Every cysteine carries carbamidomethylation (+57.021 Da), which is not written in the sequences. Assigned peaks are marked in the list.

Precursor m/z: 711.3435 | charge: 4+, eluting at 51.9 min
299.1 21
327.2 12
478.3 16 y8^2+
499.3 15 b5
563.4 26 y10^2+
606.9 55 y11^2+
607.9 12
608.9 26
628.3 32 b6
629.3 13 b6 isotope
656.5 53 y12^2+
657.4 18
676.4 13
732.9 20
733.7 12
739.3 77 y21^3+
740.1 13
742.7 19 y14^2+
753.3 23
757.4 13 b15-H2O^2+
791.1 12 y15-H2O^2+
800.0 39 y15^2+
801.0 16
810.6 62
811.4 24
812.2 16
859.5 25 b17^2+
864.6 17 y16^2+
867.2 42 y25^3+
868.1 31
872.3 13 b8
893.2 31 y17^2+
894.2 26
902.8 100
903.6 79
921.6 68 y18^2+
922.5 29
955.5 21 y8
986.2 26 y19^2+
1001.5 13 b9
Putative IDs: {"DKALAEPFEGGEDATVSGLPHTNDIMK": "99%"}
Modified residues: none; Monoisotopic mass: 2841.3491 Da; Mass error: -1.5 ppm; Intensity explained: 53%; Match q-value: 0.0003; Source protein: Flagellum attachment zone protein 3 (TCDM_03809, V5BSM8); Position in protein: 270-296; Organism: Trypanosoma cruzi; Observed mass: 2841.345 Da

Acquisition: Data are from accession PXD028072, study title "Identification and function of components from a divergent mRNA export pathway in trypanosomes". Sample origin: Trypanosoma cruzi Dm28c. Sample conditions: strain: Dm28c; genotype: wild type. The digestion used trypsin. The instrument in this experiment was LTQ Orbitrap XL ETD. Fragment m/z values are accurate only to about 0.5.